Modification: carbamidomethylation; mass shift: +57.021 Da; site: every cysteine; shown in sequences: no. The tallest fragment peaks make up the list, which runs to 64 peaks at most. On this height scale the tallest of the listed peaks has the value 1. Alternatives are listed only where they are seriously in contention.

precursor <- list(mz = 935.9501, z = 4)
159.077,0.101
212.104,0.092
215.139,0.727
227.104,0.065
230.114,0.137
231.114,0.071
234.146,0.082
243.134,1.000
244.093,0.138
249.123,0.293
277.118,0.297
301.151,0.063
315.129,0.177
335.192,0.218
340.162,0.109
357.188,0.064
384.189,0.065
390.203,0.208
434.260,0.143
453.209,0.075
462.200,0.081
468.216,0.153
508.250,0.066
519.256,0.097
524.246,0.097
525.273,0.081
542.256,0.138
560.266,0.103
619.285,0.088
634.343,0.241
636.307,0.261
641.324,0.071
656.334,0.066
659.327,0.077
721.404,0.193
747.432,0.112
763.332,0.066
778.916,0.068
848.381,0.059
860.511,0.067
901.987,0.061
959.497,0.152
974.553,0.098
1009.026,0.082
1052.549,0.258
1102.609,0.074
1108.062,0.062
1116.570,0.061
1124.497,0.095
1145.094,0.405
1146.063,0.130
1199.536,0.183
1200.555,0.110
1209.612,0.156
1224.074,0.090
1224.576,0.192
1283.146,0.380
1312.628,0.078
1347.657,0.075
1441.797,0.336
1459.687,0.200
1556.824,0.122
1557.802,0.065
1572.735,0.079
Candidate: SAAATSAVPAPNQQPEVFCNQIFINNEWHDAVSK [90%]
Chemical formula: C164H246N46O53S; Calculated monoisotopic mass: 3739.7689 Da; Matched intensity: 18%; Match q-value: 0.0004; Source protein: Aldehyde dehydrogenase, mitochondrial (Aldh2, P11884); Observed mass: 3739.771 Da
Fragment ions:
| m/z | ion |
|---|---|
| 234.146 | y2 |
| 656.334 | y6 |
| 1199.536 | y10 |
| 1312.628 | y11 |
| 1459.687 | y12 |
| 1224.074 | y20(2+) |
| 159.077 | b2 |
| 230.114 | b3 |
| 301.151 | b4 |
| 560.266 | b7 |
| 659.327 | b8 |
| 212.104 | b3-18 |
| 384.189 | b5-18 |
| 542.256 | b7-18 |
| 641.324 | b8-18 |
| 1224.576 | y20(2+) M+1 |

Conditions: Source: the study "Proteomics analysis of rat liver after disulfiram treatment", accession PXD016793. Sampled organism(s): Rattus norvegicus. Proteolysis was carried out with trypsin. Instrument = Q Exactive; fragmentation = HCD.